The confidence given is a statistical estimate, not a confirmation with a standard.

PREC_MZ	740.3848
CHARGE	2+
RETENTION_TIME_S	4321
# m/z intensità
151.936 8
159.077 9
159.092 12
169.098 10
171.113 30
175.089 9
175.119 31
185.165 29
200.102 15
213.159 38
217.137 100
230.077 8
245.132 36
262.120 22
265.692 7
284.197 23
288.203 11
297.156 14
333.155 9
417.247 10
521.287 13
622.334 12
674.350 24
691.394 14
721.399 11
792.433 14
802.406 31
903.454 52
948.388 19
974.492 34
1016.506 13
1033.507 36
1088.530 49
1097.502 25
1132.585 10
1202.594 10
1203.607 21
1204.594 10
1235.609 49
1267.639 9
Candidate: IVAVGSM[+15.9949]DAVAQFR [0.99]
Theoretical neutral mass: 1478.7551 Da
Error: -0.1 ppm
Matched intensity: 29%
Backbone bonds with an ion: 7 of 13
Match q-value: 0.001
From protein: Metal-dependent amidohydrolase (TAT secreted) (Rmet_0005, Q1LSI5)
Neutral mass: 1478.755 Da
Stretches of unproven order: I1-V2, G5-M7, A9-V10, A11-F13
Explained peaks: 175.119 y(1) | 185.165 a(2) | 213.159 b(2) | 284.197 b(3) | 521.287 y(4) | 674.350 b(7) | 691.394 y(6) | 1033.507 y(10)-CH4SO | 1097.502 y(10) | 1203.607 y(12)-CH4SO
Likely interfering peptide: MLFNATQQEELR (2+, m/z 740.37): 245.132 b(2) | 288.203 y(2) | 417.247 y(3) | 802.406 y(6) | 903.454 y(7) | 974.492 y(8) | 1088.530 y(9)

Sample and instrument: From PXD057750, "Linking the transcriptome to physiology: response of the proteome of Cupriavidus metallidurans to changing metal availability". Biological source: Cupriavidus metallidurans CH34. Cupriavidus metallidurans CH34 and its plasmid-free derivative AE104 were challenged with a toxic metal mix or starved of metals with EDTA and compared with untreated controls. Label-free bottom-up proteomics measured the proteome changes after 3 hours (1.5 cell duplications), in soluble and membrane fractions. Conditions of this sample: medium: Tris-buffered mineral salt medium with sodium gluconate. Enzymatic digestion was performed using trypsin. Recorded with HCD fragmentation (instrument: Orbitrap Exploris 480).